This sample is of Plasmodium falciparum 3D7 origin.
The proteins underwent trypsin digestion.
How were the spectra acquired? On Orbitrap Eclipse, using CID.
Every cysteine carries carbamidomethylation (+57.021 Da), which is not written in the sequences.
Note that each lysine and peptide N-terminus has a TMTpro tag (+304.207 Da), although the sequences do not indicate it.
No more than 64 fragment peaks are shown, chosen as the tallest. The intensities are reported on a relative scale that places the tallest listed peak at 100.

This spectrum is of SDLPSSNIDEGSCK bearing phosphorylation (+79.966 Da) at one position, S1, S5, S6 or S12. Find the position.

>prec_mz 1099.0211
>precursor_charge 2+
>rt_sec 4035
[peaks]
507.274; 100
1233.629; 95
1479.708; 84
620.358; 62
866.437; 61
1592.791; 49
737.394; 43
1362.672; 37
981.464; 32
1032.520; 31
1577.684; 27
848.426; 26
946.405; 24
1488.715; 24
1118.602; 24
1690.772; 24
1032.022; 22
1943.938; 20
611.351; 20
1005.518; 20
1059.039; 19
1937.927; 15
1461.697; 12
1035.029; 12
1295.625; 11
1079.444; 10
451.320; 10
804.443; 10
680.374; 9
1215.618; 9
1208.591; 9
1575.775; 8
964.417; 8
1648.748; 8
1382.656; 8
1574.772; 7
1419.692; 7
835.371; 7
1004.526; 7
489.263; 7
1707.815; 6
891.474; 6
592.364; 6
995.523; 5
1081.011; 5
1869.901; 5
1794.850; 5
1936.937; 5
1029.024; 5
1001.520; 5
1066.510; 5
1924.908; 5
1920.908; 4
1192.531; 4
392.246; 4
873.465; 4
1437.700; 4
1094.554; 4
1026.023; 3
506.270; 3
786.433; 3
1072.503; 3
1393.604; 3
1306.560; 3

The observation of b8 at 1118.602, b9 at 1233.629 and b10 at 1362.672 is consistent with S12 and inconsistent with S6. b8 at 1118.602, b9 at 1233.629 and b10 at 1362.672 can be matched with the modification on S12, but not with it on S5. S12 fits b2 at 507.274, b3 at 620.358 and b9 at 1233.629; the alternative, S1, fails to. Site assignment: S12 (SDLPSSNIDEGS(+79.97)CK).

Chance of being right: 0.99
Peaks accounted for: 451.320 is y1 | 611.351 is y2 | 835.371 is y4 | 964.417 is y5 | 1079.444 is y6 | 1192.531 is y7 | 1306.560 is y8 | 1393.604 is y9 | 1577.684 is y11 | 1690.772 is y12 | 392.246 is b1 | 507.274 is b2 | 620.358 is b3 | 804.443 is b5 | 891.474 is b6 | 1005.518 is b7 | 1118.602 is b8 | 1233.629 is b9 | 1362.672 is b10 | 1419.692 is b11 | 680.374 is y3-H3PO4 | 737.394 is y4-H3PO4 | 866.437 is y5-H3PO4 | 946.405 is y5-H2O | 981.464 is y6-H3PO4 | 1094.554 is y7-H3PO4 | 1208.591 is y8-H3PO4 | 1295.625 is y9-H3PO4 | 1382.656 is y10-H3PO4 | 1479.708 is y11-H3PO4 | 1592.791 is y12-H3PO4 | 1707.815 is y13-H3PO4 | 489.263 is b2-H2O | 786.433 is b5-H2O | 873.465 is b6-H2O | 1215.618 is b9-H2O | 1488.715 is b12-H3PO4 | 1648.748 is b13-H3PO4 | 592.364 is a3